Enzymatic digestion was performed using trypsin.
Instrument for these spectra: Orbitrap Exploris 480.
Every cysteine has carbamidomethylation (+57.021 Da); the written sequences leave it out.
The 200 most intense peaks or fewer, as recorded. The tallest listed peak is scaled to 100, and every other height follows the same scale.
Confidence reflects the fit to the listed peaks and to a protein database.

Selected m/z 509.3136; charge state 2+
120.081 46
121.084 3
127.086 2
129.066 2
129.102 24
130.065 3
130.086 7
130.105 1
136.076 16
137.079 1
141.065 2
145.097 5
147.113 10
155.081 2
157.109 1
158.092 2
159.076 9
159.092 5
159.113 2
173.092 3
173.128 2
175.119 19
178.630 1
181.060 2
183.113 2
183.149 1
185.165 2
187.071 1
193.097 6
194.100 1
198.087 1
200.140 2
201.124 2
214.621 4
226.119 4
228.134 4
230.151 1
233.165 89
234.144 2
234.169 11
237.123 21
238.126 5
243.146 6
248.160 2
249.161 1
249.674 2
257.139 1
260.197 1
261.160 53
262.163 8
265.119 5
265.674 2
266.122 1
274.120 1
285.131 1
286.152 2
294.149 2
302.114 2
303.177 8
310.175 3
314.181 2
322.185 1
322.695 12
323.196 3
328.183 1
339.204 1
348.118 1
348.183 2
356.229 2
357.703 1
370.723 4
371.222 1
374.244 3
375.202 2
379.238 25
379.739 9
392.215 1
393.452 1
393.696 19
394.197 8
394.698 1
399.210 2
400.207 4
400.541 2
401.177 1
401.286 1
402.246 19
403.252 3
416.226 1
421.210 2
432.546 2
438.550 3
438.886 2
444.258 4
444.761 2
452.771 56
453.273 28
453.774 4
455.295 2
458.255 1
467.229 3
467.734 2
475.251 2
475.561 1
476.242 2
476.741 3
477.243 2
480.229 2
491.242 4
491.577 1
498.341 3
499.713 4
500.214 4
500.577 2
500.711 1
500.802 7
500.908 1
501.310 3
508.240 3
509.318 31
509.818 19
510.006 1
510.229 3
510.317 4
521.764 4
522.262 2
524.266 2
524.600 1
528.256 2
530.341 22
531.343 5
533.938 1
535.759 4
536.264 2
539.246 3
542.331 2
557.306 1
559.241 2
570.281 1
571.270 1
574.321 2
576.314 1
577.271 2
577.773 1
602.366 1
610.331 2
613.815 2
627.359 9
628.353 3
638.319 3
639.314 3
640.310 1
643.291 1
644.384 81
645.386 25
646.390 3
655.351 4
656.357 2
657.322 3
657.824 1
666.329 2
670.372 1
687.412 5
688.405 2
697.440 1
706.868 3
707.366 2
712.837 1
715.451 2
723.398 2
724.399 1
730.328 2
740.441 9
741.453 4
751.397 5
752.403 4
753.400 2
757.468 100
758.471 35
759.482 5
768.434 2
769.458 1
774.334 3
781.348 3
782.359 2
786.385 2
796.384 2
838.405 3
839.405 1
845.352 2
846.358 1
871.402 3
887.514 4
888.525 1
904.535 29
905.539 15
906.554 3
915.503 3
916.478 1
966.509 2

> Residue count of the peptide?
8 residues long.

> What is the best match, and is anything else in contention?
IFINKVQR
Chance of being right: 99%

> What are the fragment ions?
y1 = 175.119 | y2 = 303.177 | y3 = 402.246 | y4 = 530.341 | y4++ = 265.674 | y5 = 644.384 | y5++ = 322.695 | y6 = 757.468 | y6++ = 379.238 | y7 = 904.535 | y7++ = 452.771 | b2 = 261.160 | b3 = 374.244 | b6 = 715.451 | y1-H2O = 157.109 | y1-NH3 = 158.092 | y2-NH3 = 286.152 | y5-NH3 = 627.359 | y5-NH3++ = 314.181 | y6-NH3 = 740.441 | y6-NH3++ = 370.723 | y7-NH3 = 887.514 | y7-NH3++ = 444.258 | b3-H2O = 356.229 | b6-H2O = 697.440 | a2 = 233.165 | prec-NH3++ = 500.802 | int. IN-CO = 200.140 | int. IN = 228.134 | int. NK = 243.146 | int. FIN = 375.202 | int. INKV = 455.295 | imm F = 120.081 | imm F iso1 = 121.084 | a2 iso1 = 234.169 | b2 iso1 = 262.163 | y5++ iso1 = 323.196 | y6-NH3++ iso1 = 371.222 | y6++ iso1 = 379.739 | y3 iso1 = 403.252 | y7-NH3++ iso1 = 444.761 | y7++ iso1 = 453.273 | y7++ iso2 = 453.774 | y4 iso1 = 531.343 | y5 iso1 = 645.386 | y5 iso2 = 646.390 | y6 iso1 = 758.471 | y7-NH3 iso1 = 888.525 | y7 iso1 = 905.539